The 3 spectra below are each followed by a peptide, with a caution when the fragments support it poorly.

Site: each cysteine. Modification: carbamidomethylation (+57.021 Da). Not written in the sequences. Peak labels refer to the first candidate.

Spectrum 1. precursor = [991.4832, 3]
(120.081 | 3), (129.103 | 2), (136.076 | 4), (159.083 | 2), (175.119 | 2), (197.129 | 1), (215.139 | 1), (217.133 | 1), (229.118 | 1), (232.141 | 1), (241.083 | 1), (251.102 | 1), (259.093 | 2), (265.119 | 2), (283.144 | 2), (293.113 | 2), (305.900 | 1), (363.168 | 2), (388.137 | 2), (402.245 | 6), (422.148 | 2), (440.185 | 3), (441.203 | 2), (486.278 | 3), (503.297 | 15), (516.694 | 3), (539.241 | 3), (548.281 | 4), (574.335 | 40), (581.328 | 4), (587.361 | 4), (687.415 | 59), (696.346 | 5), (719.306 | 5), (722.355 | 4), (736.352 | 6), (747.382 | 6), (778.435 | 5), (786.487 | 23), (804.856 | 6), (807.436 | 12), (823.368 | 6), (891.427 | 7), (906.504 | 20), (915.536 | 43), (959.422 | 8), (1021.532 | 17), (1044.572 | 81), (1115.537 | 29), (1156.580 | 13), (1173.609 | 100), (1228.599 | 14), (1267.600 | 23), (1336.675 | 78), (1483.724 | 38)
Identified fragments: 175.119 = y1, 232.141 = y2, 402.245 = y4, 503.297 = y5, 574.335 = y6, 687.415 = y7, 786.487 = y8, 915.536 = y9, 1044.572 = y10, 1173.609 = y11, 1336.675 = y12, 1483.724 = y13, 587.361 = b5, 807.436 = b7, 906.504 = b8, 1021.532 = b9, 1156.580 = y11-NH3, 736.352 = b13-H2O++, 891.427 = b15-H2O++, 197.129 = TL-H2O internal, 215.139 = TL internal, 229.118 = EV internal, 241.083 = EE-H2O internal, 259.093 = EE internal, 265.119 = YE-CO internal, 293.113 = YE internal, 388.137 = EEE internal, 440.185 = FYE internal, 120.081 = immonium F, 136.076 = immonium Y
Putative peptide: KPFTLGYVDM[Oxidation]YGTFYEEEVIATGLGR
Certainty: very high
Calculated monoisotopic mass: 2971.4314 Da | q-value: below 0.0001 | Neutral mass: 2971.428 Da | Residues whose order the peaks leave open: K1-L5, G6-Y7, M10-T13, G23-L24

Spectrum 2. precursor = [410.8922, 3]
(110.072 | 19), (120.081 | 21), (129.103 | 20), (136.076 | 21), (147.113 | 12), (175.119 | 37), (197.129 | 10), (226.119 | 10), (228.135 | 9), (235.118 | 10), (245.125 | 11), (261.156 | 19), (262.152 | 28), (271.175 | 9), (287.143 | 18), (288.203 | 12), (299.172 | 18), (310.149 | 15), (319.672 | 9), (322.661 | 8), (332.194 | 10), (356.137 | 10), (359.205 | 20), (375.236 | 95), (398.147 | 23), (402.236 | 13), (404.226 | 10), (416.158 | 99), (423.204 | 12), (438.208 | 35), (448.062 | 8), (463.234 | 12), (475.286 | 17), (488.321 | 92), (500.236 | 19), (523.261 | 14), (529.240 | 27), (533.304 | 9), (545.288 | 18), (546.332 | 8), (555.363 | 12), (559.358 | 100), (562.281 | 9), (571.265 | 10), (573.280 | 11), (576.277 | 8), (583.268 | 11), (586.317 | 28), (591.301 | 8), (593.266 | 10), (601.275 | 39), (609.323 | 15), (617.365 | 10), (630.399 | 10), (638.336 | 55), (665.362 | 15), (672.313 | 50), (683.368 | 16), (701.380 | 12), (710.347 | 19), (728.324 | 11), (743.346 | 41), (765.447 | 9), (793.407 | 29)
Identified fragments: 175.119 = y1, 262.152 = y2, 375.236 = y3, 488.321 = y4, 559.358 = y5, 630.399 = y6, 310.149 = b3, 438.208 = b4, 601.275 = b5, 672.313 = b6, 743.346 = b7, 245.125 = y2-NH3, 271.175 = y5-H2O++, 583.268 = b5-H2O, 573.280 = a5, 110.072 = immonium H, 136.076 = immonium Y
Putative peptide: TAHQYAALLSR
Certainty: very high
Calculated monoisotopic mass: 1229.6517 Da | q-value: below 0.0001 | Neutral mass: 1229.655 Da | Residues whose order the peaks leave open: T1-H3
Probably mixed in: DYHIPETLNK, 3+, precursor 410.54. Ions: 147.113 = y1, 261.156 = y2, 416.158 = b3, 475.286 = y4, 529.240 = b4, 701.380 = y6

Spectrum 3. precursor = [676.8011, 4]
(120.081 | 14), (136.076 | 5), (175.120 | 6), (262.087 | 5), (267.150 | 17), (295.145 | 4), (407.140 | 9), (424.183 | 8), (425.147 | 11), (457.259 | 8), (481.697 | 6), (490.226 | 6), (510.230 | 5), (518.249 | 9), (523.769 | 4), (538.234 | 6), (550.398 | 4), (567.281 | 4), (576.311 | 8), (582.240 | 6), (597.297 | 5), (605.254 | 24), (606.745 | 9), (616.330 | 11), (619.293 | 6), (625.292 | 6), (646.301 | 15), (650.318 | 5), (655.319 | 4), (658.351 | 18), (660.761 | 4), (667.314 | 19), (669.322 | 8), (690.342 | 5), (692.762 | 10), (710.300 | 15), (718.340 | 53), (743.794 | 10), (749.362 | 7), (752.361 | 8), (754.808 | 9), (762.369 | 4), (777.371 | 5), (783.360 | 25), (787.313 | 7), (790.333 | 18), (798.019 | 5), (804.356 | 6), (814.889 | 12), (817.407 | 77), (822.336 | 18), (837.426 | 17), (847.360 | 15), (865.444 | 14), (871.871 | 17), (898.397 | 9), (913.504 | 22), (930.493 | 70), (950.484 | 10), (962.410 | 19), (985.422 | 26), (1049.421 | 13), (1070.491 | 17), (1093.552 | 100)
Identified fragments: 175.120 = y1, 582.240 = y4, 710.300 = y5, 847.360 = y6, 424.183 = y6++, 481.697 = y7++, 1049.421 = y8, 606.745 = y9++, 822.336 = y14++, 871.871 = y15++, 605.254 = y16+++, 295.145 = b2, 646.301 = y5-CH4SO, 783.360 = y6-CH4SO, 985.422 = y8-CH4SO, 790.333 = y14-CH4SO++, 267.150 = a2, 120.081 = immonium F, 136.076 = immonium Y
Putative peptide: FFTLGSHTAVASTGDYSDHQMM[Oxidation]ER
Certainty: low
Lower-ranked matches: FFTLGSHTAVASTGDYSDHQM[Oxidation]MER - low
The fragments leave the site open.
Neutral mass: 2703.175 Da

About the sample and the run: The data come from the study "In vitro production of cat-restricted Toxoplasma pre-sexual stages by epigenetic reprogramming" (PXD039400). Species listed for the study: Homo sapiens and Toxoplasma gondii RH. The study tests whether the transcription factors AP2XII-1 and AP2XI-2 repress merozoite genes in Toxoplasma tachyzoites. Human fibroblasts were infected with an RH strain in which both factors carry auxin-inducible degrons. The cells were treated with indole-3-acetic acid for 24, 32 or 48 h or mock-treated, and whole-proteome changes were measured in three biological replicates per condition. Conditions of this sample: strain: RH AP2XII-1 mAID / AP2XI-2 mAID; material: infected human foreskin fibroblast cells; genotype: AP2XII-1 and AP2XI-2 conditional double knockdown (auxin-inducible degron); treatment: indole-3-acetic acid (AP2 depletion); time: 48 h; medium: DMEM with 10% fetal bovine serum. Digestion of the proteins employed trypsin. Instrument for these spectra: Q Exactive HF.